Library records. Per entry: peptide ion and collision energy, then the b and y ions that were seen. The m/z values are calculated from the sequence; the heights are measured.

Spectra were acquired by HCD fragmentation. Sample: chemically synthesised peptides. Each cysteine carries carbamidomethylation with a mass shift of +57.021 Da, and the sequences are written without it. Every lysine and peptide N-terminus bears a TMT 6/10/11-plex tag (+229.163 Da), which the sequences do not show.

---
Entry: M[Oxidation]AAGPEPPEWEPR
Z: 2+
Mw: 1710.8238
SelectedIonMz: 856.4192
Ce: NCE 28
mz_array: [175.119,272.172,377.206,448.243,519.280,576.301,587.294,802.397,910.442,1125.545,1136.537,1193.559,1264.596,1335.633,1440.667]
intensity_array: [110,999,190,130,200,120,290,529,939,90,140,210,130,120,70]
ion: ["y1","y2","b1","b2","b3","b4","y4","b6","y7","b9","y9","y10","y11","y12","b11"]

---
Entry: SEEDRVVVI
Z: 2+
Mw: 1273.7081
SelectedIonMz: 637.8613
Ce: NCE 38
mz_array: [132.102,231.170,317.202,330.239,423.711,446.245,473.246,522.780,572.314,575.287,585.408,690.314,700.435,958.520,1044.552]
intensity_array: [90,340,150,30,999,270,340,759,749,559,719,679,370,130,40]
ion: ["y1","y2","b1","y3","b5++","b2","b6++","b7++","b8++","b3","y5","b4","y6","y8","b7"]

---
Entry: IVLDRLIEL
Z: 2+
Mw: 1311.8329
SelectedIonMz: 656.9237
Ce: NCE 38
mz_array: [132.102,261.145,343.254,374.229,413.771,442.323,470.313,526.855,555.407,591.376,643.414,670.434,758.441,871.525,970.593,1052.703]
intensity_array: [80,110,889,30,799,599,290,460,370,999,969,789,150,250,739,30]
ion: ["y1","y2","b1","y3","b5++","b2","b6++","b7++","b3","b8++","y5","b4","y6","y7","y8","b7"]

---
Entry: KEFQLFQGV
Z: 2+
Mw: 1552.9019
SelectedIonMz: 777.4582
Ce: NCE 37
mz_array: [118.086,175.108,303.166,496.302,552.845,587.428,626.379,690.408,716.471,718.919,863.539,991.598,1104.682,1251.750]
intensity_array: [30,20,40,999,719,40,340,210,60,50,50,170,90,40]
ion: ["y1","y2","y3","b4++","b5++","b1","b6++","b7++","b2","b8++","b3","b4","b5","b6"]

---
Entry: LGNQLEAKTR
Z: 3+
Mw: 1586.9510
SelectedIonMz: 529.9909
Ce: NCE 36
mz_array: [175.119,276.167,343.254,352.734,400.276,417.256,473.798,514.319,537.827,594.849,623.359,633.424,642.377,656.903,704.462,707.427,755.461,833.504,884.504,946.588,955.541,1074.647,1188.690,1245.711]
intensity_array: [699,70,280,639,260,50,120,559,110,90,899,50,999,420,230,689,420,360,360,190,110,50,50,150]
ion: ["y1","y2","b1","y4++","b2","y5++","y6++","b3","y7++","y8++","y9++","y3","b4","b8++","y4","b9++","b5","y5","b6","y6","b7","y7","y8","y9"]

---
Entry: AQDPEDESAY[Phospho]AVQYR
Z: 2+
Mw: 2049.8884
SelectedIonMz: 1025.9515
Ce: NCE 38
mz_array: [175.119,301.207,338.182,429.266,466.241,544.293,565.309,636.346,641.346,770.388,879.376,885.415,950.413,1014.458,1037.445,1101.490,1166.488,1172.527,1281.515,1507.610]
intensity_array: [190,280,100,200,70,999,30,40,10,40,10,100,20,30,40,20,30,20,10,50]
ion: ["y1","b1","y2","b2","y3","b3","y4","y5","b4","b5","y6","b6","y7","b7","y8","b8","y9","b9","y10","y12"]

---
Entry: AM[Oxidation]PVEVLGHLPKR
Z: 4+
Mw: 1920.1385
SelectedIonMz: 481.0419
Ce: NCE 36
mz_array: [175.119,293.862,301.207,312.870,315.218,350.564,371.760,383.587,440.290,448.243,468.801,525.343,545.295,574.877,629.430,639.398,644.364,688.932,737.459,742.514,773.406,872.475,879.573,936.594,1049.678]
intensity_array: [110,20,280,10,30,50,20,10,60,999,350,410,10,350,80,929,70,50,30,30,100,30,10,40,20]
ion: ["y1","y5+++","b1","y6+++","y3++","y7+++","y4++","y8+++","y5++","b2","y6++","y7++","b3","y8++","y3","y9++","b4","y10++","y11++","y4","b5","b6","y5","y6","y7"]

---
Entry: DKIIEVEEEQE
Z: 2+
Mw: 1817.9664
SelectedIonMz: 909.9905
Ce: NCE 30
mz_array: [148.060,276.119,345.197,405.162,529.337,534.204,578.871,643.392,663.247,702.455,707.913,762.315,772.435,815.539,836.464,928.623,1057.666,1156.734,1285.777,1414.819,1474.784,1543.862]
intensity_array: [90,210,250,40,999,10,599,919,20,80,909,10,909,120,460,110,180,110,110,80,20,70]
ion: ["y1","y2","b1","y3","b5++","y4","b6++","b7++","y5","b2","b8++","y6","b9++","b3","b10++","b4","b5","b6","b7","b8","y10","b9"]

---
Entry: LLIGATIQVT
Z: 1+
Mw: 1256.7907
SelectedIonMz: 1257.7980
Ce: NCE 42
mz_array: [343.254,456.338,569.422,626.444,697.481,798.529,911.613]
intensity_array: [999,889,290,450,310,170,20]
ion: ["b1","b2","b3","b4","b5","b6","b7"]

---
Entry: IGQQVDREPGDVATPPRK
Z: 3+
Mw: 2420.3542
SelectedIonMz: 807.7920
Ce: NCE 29
mz_array: [343.254,363.745,376.276,400.276,414.269,499.321,513.798,528.334,556.835,578.320,626.846,633.872,656.393,698.393,712.870,726.482,755.461,762.404,776.444,797.923]
intensity_array: [240,170,480,110,30,649,200,130,30,190,20,250,130,40,999,220,110,60,509,110]
ion: ["b1","y4++","y1","b2","y5++","y7++","b7++","b3","y8++","b8++","b9++","y10++","b4","y11++","b11++","y4","b5","b12++","y12++","b13++"]

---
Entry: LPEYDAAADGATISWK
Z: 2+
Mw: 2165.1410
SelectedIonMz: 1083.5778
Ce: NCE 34
mz_array: [343.254,376.276,562.355,569.350,649.387,732.413,762.471,847.440,863.519,912.454,918.477,989.514,991.577,1060.551,1106.604,1175.578,1177.641,1248.679,1303.637,1319.716,1404.684,1434.743,1517.769,1823.901]
intensity_array: [999,360,230,170,380,50,110,380,140,70,120,80,480,60,90,230,160,90,40,160,60,90,50,90]
ion: ["b1","y1","y2","b3","y3","b4","y4","b5","y5","y15++","b6","b7","y7","b8","y8","b9","y9","y10","b11","y11","b12","y12","b13","y15"]

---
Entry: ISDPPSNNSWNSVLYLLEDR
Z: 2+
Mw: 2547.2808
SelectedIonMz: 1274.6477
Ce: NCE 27
mz_array: [175.119,290.146,343.254,419.188,430.286,532.273,545.313,645.357,808.420,921.504,1002.495]
intensity_array: [50,20,50,10,20,20,999,10,10,10,30]
ion: ["y1","y2","b1","y3","b2","y4","b3","y5","y6","y7","y17++"]

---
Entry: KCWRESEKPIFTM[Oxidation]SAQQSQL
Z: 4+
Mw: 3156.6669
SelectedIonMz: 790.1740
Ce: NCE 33
mz_array: [132.102,260.160,294.218,347.193,545.323,587.428,598.010,609.845,668.055,717.078,717.882,750.761,799.772,828.783,852.462,895.148,896.511,937.834,966.845,1001.579,1278.189]
intensity_array: [93,185,31,103,41,113,155,51,247,360,72,402,515,649,999,824,93,340,103,62,51]
ion: ["y1","y2","b1++","y3","b4++","b1","b8+++","b5++","b10+++","b11+++","b7++","b12+++","b13+++","b14+++","b15+++","b16+++","b8++","b17+++","b18+++","b10++","b15++"]